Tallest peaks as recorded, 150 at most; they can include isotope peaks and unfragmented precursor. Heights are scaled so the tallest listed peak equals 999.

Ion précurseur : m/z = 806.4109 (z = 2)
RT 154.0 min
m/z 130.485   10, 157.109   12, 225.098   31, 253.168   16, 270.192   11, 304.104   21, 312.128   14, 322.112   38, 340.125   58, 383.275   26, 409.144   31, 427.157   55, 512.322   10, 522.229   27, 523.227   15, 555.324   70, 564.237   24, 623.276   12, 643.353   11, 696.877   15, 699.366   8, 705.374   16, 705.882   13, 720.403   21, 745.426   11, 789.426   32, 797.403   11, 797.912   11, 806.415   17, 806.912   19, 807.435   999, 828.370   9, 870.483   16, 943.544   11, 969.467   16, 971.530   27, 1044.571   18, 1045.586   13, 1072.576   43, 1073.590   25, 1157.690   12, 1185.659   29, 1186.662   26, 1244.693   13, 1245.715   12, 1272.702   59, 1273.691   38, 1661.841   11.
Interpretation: no confident match
Precursor neutral mass: 1610.807 Da

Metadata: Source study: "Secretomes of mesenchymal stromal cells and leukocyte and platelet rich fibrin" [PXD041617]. Species sampled: Homo sapiens. Experimental condition: material: L-PRF conditioned medium; extract: conditioned medium, 3 kDa ultrafiltration. Proteins were cut into peptides with trypsin. Acquisition details: instrument LTQ Orbitrap Elite, fragmentation HCD.